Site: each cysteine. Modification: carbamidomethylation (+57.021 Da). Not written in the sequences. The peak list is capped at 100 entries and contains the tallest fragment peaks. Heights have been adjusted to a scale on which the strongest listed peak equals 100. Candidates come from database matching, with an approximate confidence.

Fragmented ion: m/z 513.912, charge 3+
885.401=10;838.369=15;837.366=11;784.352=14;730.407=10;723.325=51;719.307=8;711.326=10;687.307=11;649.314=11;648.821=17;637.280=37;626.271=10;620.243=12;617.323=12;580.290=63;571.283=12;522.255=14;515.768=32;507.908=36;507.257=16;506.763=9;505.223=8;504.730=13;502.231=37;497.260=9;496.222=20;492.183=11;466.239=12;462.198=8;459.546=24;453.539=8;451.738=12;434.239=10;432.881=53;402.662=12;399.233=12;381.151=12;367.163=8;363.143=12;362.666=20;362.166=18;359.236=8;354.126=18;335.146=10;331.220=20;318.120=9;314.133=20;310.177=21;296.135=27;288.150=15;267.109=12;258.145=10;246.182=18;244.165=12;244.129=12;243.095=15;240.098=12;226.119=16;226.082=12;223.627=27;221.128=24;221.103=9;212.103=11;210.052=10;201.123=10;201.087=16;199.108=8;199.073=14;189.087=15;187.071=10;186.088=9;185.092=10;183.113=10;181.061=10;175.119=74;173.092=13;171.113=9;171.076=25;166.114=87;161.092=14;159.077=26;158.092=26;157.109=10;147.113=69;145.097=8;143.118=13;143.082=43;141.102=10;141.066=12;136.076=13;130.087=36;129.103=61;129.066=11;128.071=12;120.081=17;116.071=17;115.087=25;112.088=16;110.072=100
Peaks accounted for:
| m/z | ion |
|---|---|
| 110.072 | imm. H |
| 112.088 | imm. R-NH3 |
| 157.109 | y1-H2O |
| 158.092 | y1-NH3 |
| 166.114 | y2++ |
| 175.119 | y1 |
| 223.627 | y3++ |
| 226.082 | b2-H2O |
| 288.150 | y4++ |
| 331.220 | y2 |
| 363.143 | b3-H2O |
| 381.151 | b3 |
| 432.881 | y10+++ |
| 451.738 | y7++ |
| 492.183 | b4-H2O |
| 506.763 | y8-H2O++ |
| 507.257 | y8-NH3++ |
| 507.908 | precursor-H2O+++ |
| 515.768 | y8++ |
| 571.283 | y9-H2O++ |
| 580.290 | y9++ |
| 620.243 | b5-H2O |
| 648.821 | y10++ |
| 687.307 | y5-NH3 |
| 719.307 | b6-H2O |
Interpretation: ENHEQVVEEDRR
ID confidence: 99%
Could also be: -
Modifications: none | Explained intensity: 36% | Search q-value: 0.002 | From protein: Pre-mRNA-splicing factor syf-2 (syf-2, Q09385) | Taxon: Caenorhabditis elegans | Residues whose order the peaks leave open: E1-N2, V6-E8

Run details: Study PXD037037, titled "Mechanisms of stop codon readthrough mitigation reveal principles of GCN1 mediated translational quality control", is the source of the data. The study's record names Caenorhabditis elegans and Homo sapiens. Enzyme used for proteolysis: trypsin. Instrument: Q Exactive HF; fragmentation: HCD.